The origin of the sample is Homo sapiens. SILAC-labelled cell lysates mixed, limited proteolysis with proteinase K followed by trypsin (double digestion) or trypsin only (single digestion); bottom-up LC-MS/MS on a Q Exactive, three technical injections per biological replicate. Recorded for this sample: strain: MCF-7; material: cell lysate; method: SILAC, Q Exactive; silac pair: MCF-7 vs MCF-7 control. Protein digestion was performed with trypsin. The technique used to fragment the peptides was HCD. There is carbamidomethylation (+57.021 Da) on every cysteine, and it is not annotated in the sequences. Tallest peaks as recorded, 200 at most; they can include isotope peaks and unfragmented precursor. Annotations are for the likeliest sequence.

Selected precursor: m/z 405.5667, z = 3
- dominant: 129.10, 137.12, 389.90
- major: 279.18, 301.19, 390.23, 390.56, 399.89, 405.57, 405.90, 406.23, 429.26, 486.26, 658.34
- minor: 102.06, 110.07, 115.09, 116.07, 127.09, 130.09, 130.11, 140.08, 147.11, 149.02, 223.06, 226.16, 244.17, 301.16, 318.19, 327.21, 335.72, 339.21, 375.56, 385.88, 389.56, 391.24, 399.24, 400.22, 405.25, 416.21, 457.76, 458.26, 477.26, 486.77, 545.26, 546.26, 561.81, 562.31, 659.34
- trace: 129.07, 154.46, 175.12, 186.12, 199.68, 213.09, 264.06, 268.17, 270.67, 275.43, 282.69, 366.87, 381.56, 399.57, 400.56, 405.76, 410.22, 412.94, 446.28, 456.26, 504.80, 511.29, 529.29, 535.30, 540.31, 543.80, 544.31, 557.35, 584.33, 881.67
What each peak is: 102.06 immonium E, 129.10 y1-H2O, 130.09 y1-NH3, 130.11 y1-H2O isotope, 147.11 y1, 226.16 y2-H2O, 244.17 y2, 270.67 b5-NH3++, 279.18 b5++, 301.16 b3, 301.19 y3, 327.21 b6-NH3++, 335.72 b6++, 399.89 precursor-NH3+++, 400.22 precursor-NH3+++ isotope, 400.56 precursor-NH3+++ 2nd isotope, 405.57 precursor+++, 405.90 precursor+++ isotope, 406.23 precursor+++ 2nd isotope, 416.21 y4, 429.26 b4, 457.76 b8++, 458.26 b8++ isotope, 477.26 b9-H2O++, 486.26 b9++, 486.77 b9++ isotope, 545.26 y5, 557.35 b5, 658.34 y6, 659.34 y6 isotope
Peptide candidates:
1. RSGKKLEDGPK (prob. 99%)
Modifications: none | Formula: C51H91N17O17 | Mass error: +0.3 ppm | Cleavages seen: 8 of 10 | Measured neutral mass: 1213.678 Da